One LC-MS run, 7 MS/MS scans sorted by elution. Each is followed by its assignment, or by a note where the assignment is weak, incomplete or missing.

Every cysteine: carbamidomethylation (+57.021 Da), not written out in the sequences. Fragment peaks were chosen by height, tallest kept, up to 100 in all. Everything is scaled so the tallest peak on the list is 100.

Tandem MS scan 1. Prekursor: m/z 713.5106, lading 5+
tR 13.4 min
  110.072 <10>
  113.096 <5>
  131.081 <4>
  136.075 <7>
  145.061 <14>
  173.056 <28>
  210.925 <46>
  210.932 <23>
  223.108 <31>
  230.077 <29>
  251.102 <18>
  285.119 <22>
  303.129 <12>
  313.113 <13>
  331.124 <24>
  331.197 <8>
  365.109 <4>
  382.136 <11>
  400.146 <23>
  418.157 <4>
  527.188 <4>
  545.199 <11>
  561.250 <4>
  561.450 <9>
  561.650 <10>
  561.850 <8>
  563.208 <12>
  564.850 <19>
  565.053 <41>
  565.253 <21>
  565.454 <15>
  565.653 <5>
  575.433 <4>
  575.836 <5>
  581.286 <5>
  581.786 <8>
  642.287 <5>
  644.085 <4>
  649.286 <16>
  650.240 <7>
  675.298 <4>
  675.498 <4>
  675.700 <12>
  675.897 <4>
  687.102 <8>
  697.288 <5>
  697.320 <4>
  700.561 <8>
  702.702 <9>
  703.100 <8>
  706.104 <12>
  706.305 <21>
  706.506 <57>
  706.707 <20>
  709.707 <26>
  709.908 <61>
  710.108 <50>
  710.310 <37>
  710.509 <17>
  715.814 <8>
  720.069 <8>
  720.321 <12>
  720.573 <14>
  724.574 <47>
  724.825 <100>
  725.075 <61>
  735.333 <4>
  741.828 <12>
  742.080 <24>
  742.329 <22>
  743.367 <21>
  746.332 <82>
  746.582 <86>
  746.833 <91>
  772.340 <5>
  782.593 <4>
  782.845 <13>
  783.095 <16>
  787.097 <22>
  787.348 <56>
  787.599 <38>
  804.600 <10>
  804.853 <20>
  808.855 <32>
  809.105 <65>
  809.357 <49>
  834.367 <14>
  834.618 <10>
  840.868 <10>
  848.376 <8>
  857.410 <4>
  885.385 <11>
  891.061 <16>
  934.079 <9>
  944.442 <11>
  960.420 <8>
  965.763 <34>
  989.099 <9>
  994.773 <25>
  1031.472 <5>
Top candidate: DGGTSYSPQENSHNHSALHSSNSHSSNPSNNPSK picked at isotope +1
P(correct): 0.70
Alternative assignments: DGGTSYSPQENSHN(deam)HSALHSSNSHSSNPSNNPSK (0.05); DGGTSYSPQEN(deam)SHNHSALHSSNSHSSNPSNNPSK (0.05)
Peaks accounted for under the best match: 331.20: y3+; 743.37: y7+; 857.41: y8+; 944.44: y9+; 1031.47: y10+; 772.34: y15++; 840.87: y16++; 965.76: y27+++; 994.77: y28+++; 173.06: b2+; 230.08: b3+; 331.12: b4+; 418.16: b5+; 313.11: b4-H2O+; 400.15: b5-H2O+; 563.21: b6-H2O+; 650.24: b7-H2O+; 145.06: a2+; 303.13: a4+; 709.71: prec-H2O^5; 709.91: prec-NH3^5; 110.07: imm(H); 136.08: imm(Y); 710.11: prec-NH3^5 isotope; 710.31: prec-NH3^5 2nd isotope; 710.51: prec-NH3^5 3rd isotope

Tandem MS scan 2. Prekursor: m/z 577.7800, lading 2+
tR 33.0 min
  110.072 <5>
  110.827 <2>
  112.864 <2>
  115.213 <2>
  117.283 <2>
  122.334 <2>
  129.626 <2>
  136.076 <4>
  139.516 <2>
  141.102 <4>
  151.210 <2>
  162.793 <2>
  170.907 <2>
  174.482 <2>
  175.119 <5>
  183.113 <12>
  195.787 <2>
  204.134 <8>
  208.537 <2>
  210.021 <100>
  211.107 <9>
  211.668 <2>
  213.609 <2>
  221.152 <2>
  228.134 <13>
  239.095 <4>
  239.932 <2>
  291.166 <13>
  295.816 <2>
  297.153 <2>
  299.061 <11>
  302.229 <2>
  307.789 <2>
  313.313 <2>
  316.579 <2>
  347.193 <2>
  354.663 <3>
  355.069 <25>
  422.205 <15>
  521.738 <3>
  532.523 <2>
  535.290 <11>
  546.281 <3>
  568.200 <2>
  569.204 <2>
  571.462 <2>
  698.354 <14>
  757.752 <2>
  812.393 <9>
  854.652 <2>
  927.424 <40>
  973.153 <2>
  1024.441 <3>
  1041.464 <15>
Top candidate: LNN(deam)NYLMSGK
P(correct): 0.95
Peaks accounted for: 204.13: y2+; 291.17: y3+; 422.21: y4+; 535.29: y5+; 698.35: y6+; 812.39: y7+; 927.42: y8+; 1041.46: y9+; 228.13: b2+; 1024.44: y9-NH3+; 211.11: b2-NH3+; 136.08: imm(Y)

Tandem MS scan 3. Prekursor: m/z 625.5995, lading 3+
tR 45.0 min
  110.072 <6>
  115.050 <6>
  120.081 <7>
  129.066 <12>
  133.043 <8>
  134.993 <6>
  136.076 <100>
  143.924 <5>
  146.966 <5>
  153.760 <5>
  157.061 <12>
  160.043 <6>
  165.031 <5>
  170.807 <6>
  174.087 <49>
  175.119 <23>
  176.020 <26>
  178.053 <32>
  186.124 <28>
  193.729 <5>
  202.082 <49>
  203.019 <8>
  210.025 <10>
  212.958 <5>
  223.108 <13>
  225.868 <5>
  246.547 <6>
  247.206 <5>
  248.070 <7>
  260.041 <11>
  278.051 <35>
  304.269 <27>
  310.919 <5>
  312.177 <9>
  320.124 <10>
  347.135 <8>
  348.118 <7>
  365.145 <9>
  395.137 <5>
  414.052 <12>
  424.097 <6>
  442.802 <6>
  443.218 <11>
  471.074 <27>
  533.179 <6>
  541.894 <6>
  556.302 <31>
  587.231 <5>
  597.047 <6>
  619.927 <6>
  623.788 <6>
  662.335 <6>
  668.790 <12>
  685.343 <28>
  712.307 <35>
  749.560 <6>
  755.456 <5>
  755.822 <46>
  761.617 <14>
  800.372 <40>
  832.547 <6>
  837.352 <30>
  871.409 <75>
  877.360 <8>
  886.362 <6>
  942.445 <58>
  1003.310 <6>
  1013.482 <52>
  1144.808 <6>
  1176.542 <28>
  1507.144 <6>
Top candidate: NSYSSCYAAADELMHR
P(correct): 0.99
Peaks accounted for: 175.12: y1+; 312.18: y2+; 443.22: y3+; 556.30: y4+; 685.34: y5+; 800.37: y6+; 871.41: y7+; 942.45: y8+; 1013.48: y9+; 1176.54: y10+; 668.79: y11++; 712.31: y12++; 755.82: y13++; 837.35: y14++; 202.08: b2+; 365.15: b3+; 347.14: b3-H2O+; 348.12: b3-NH3+; 174.09: a2+; 619.93: prec-NH3+++; 248.07: int SC; 395.14: int CYA; 110.07: imm(H); 133.04: imm(C(cam)); 136.08: imm(Y)

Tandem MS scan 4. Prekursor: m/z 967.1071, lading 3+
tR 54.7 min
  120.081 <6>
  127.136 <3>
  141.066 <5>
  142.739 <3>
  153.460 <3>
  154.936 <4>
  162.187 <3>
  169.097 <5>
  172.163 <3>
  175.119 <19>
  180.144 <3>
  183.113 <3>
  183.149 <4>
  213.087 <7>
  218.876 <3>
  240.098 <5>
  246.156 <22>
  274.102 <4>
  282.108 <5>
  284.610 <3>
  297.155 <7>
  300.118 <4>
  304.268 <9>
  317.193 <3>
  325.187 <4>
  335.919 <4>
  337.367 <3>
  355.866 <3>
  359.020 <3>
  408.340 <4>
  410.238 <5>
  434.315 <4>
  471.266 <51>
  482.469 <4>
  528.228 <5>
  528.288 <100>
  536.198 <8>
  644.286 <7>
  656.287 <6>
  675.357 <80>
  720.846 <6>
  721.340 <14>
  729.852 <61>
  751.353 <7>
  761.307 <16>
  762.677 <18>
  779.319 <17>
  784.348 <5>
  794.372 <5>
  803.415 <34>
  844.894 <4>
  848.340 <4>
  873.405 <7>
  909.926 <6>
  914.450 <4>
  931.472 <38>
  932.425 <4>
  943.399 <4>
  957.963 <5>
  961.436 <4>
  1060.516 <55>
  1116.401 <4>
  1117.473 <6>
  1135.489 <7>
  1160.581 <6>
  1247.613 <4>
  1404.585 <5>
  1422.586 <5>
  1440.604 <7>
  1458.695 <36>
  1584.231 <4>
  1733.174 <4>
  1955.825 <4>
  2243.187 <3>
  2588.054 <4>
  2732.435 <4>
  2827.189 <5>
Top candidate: GESFDSGVSSSIGTEPDSVEQQFGPGAAR picked at isotope +1
P(correct): 0.90
Peaks accounted for: 175.12: y1+; 246.16: y2+; 317.19: y3+; 471.27: y5+; 528.29: y6+; 675.36: y7+; 803.42: y8+; 931.47: y9+; 1060.52: y10+; 1458.70: y14+; 729.85: y14++; 794.37: y15++; 844.89: y16++; 873.41: y17++; 274.10: b3+; 536.20: b5+; 779.32: b8+; 1440.60: b15+; 914.45: y9-NH3+; 720.85: y14-H2O++; 721.34: y14-NH3++; 761.31: b8-H2O+; 848.34: b9-H2O+; 1135.49: b12-H2O+; 213.09: int PD; 282.11: int PDS-H2O; 297.16: int PGAA; 300.12: int PDS; 528.23: int PDSVE; 656.29: int PDSVEQ; 120.08: imm(F)

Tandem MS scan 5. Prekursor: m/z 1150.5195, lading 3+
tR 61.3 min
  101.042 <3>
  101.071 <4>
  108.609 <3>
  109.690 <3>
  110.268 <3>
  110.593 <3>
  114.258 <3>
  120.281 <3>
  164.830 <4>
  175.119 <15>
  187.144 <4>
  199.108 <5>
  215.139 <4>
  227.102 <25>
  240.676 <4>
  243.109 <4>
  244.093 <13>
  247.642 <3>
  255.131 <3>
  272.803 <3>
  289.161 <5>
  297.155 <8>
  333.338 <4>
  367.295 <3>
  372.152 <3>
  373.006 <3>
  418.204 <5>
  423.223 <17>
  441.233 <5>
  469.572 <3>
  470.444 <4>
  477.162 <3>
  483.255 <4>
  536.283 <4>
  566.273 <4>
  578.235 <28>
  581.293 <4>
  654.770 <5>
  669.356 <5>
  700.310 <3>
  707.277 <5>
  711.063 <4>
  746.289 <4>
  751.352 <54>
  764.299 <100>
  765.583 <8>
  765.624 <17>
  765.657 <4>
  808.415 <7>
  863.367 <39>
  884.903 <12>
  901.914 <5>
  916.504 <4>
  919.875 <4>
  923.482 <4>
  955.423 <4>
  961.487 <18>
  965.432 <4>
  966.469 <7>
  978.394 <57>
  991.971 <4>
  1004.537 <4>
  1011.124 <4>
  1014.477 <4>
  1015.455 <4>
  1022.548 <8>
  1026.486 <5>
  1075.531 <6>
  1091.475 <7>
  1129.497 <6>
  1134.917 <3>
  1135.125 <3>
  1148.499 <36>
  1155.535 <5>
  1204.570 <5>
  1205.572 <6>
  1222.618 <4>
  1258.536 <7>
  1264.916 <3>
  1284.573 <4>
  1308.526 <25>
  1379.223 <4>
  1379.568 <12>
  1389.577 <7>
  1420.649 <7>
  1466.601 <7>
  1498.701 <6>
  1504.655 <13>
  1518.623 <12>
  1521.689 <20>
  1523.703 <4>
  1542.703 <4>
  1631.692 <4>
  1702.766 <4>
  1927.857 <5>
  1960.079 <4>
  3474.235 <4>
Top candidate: TLPEPVGTQVSMEEIQNESACGLDVGECENR picked at isotope +1
P(correct): 0.90
Peaks accounted for: 175.12: y1+; 289.16: y2+; 418.20: y3+; 578.24: y4+; 707.28: y5+; 764.30: y6+; 863.37: y7+; 978.39: y8+; 1091.48: y9+; 1148.50: y10+; 1308.53: y11+; 654.77: y11++; 1379.57: y12+; 1466.60: y13+; 1504.66: y27++; 215.14: b2+; 441.23: b4+; 923.48: b9+; 1022.55: b10+; 1498.70: b14+; 746.29: y6-H2O+; 423.22: b4-H2O+; 1004.54: b10-H2O+; 1222.62: b12-H2O+; 187.14: a2+; 199.11: int PE-CO; 227.10: int PE; 243.11: int QN; 244.09: int NE; 372.15: int QNE; 477.16: int SMEE; 483.26: int PVGTQ; 581.29: int PEPVGT; 101.07: imm(Q)

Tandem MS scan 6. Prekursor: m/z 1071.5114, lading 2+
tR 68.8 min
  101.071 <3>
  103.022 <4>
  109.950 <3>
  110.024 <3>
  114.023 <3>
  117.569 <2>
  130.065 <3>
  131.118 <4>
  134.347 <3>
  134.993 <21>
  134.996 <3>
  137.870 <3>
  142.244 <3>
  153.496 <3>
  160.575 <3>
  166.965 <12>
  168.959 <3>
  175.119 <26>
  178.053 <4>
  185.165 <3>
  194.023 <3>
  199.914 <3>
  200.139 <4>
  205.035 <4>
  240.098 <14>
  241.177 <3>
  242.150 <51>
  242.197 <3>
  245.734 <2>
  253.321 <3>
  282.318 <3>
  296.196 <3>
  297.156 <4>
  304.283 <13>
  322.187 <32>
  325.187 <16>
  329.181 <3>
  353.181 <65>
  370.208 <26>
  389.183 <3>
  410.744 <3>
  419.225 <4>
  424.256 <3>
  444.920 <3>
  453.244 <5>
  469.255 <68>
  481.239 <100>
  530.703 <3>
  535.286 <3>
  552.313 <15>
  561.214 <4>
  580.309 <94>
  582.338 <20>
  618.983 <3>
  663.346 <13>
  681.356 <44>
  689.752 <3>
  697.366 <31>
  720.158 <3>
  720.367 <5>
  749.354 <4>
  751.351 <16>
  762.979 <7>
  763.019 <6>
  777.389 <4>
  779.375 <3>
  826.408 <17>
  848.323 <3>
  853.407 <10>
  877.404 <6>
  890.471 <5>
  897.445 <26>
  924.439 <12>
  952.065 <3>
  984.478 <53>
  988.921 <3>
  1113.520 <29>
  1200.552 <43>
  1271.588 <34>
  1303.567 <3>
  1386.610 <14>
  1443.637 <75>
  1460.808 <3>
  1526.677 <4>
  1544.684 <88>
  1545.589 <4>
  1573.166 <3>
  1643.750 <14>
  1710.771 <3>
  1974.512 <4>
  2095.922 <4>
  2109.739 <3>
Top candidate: QQLQVTGDASESAEDIFFR picked at isotope +1
P(correct): 0.90
Peaks accounted for: 175.12: y1+; 322.19: y2+; 469.26: y3+; 582.34: y4+; 697.37: y5+; 826.41: y6+; 897.45: y7+; 984.48: y8+; 1113.52: y9+; 1200.55: y10+; 1271.59: y11+; 1386.61: y12+; 1443.64: y13+; 1544.68: y14+; 1643.75: y15+; 370.21: b3+; 1526.68: y14-H2O+; 877.40: y16-H2O++; 240.10: b2-NH3+; 353.18: b3-NH3+; 481.24: b4-NH3+; 580.31: b5-NH3+; 681.36: b6-NH3+; 853.41: b8-NH3+; 924.44: b9-NH3+; 101.07: a1+; 242.15: int QL; 329.18: int QVT

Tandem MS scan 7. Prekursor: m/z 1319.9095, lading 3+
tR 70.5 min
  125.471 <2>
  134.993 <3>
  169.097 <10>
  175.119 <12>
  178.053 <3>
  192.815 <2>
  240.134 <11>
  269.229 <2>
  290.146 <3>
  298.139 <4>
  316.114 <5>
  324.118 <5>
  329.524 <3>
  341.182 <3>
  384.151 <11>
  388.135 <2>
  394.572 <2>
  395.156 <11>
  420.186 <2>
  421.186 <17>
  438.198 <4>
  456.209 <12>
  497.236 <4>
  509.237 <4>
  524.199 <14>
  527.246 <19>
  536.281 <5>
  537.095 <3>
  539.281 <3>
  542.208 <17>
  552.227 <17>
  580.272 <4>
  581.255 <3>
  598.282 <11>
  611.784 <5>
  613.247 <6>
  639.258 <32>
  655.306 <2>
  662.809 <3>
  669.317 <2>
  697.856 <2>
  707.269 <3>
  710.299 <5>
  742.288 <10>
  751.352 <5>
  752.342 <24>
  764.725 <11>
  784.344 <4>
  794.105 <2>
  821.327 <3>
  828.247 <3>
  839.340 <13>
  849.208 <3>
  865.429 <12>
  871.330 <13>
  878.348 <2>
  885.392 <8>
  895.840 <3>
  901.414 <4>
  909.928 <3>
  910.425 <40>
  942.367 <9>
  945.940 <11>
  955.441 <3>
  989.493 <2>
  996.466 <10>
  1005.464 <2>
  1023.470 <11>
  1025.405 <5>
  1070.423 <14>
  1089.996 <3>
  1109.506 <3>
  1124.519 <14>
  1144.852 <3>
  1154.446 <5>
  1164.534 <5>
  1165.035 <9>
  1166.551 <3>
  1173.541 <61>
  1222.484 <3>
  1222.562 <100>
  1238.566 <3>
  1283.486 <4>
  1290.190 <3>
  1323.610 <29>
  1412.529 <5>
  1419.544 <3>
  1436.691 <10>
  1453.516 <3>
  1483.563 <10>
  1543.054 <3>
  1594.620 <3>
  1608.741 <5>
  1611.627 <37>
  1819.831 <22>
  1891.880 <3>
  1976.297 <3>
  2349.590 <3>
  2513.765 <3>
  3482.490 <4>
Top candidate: EPDAEPAEGEEEEAQPAATDAPNGDLTPEMILSMMDR picked at isotope +1
P(correct): 0.90
Peaks accounted for: 175.12: y1+; 290.15: y2+; 421.19: y3+; 552.23: y4+; 752.34: y6+; 865.43: y7+; 996.47: y8+; 1222.56: y10+; 611.78: y10++; 1323.61: y11+; 1436.69: y12+; 1608.74: y14+; 1819.83: y16+; 910.43: y16++; 945.94: y17++; 1173.54: y22++; 542.21: b5+; 639.26: b6+; 710.30: b7+; 839.34: b8+; 1025.41: b10+; 1154.45: b11+; 1283.49: b12+; 1412.53: b13+; 1483.56: b14+; 1611.63: b15+; 901.41: y16-H2O++; 1164.53: y22-H2O++; 1165.04: y22-NH3++; 324.12: b3-H2O+; 395.16: b4-H2O+; 524.20: b5-H2O+; 821.33: b8-H2O+; 878.35: b9-H2O+; 169.10: int PA; 240.13: int PAA; 298.14: int AEP; 316.11: int DAE; 341.18: int PAAT; 384.15: int PNGD; 388.14: int EEE; 456.21: int PAATD; 497.24: int PNGDL; 527.25: int PAATDA; 581.26: int PDAEPA; 598.28: int PNGDLT; 613.25: int PAEGEE

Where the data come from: Sample source (organism): Homo sapiens. Experimental condition: strain: U2OS; material: cells; extract: SUMO-modified peptides enriched; method: Q Exactive HF, fractionated; fraction: fraction 2. The protease here was trypsin. Fragmented by HCD.